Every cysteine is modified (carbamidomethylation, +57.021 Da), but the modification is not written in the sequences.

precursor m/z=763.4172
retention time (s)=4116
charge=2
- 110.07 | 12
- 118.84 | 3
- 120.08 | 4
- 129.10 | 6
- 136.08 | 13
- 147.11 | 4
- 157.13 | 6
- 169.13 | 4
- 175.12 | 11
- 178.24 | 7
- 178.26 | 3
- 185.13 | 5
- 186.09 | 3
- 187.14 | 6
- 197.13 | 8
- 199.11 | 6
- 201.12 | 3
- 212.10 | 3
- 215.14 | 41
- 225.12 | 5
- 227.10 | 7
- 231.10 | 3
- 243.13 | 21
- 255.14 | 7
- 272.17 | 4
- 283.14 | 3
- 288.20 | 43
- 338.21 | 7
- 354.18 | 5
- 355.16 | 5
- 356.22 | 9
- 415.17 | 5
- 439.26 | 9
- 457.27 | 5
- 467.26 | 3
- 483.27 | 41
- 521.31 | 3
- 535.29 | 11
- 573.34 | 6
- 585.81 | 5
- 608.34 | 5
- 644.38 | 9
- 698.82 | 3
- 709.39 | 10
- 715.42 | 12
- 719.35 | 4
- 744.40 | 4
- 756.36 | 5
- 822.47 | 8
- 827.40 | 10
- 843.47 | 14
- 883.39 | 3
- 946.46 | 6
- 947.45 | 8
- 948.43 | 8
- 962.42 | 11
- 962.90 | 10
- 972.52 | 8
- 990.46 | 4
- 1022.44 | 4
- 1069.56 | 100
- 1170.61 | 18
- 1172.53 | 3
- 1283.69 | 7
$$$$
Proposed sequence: EILTPEQAAAVDIR (99%)
Modifications: none
Elemental formula: C66H112N18O23
Error: +3.3 ppm
Explained intensity: 57%
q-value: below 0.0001
Observed mass: 1524.820 Da
Residues whose order the peaks leave open: E1-I2, A10-D12
Fragment ions: 175.12 (y1); 288.20 (y2); 573.34 (y5); 644.38 (y6); 715.42 (y7); 843.47 (y8); 972.52 (y9); 1069.56 (y10); 535.29 (y10++); 1170.61 (y11); 585.81 (y11++); 1283.69 (y12); 243.13 (b2); 356.22 (b3); 457.27 (b4); 225.12 (b2-H2O); 338.21 (b3-H2O); 439.26 (b4-H2O); 215.14 (a2); 199.11 (int(TP)); 227.10 (int(PE)); 355.16 (int(PEQ))

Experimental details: The biological source of the sample is Moorella thermoacetica ATCC 39073. Recorded for this sample: strain: ATCC 39073. The digest was prepared with trypsin. The mass spectrometer used was Orbitrap Fusion Lumos, with HCD as the fragmentation method.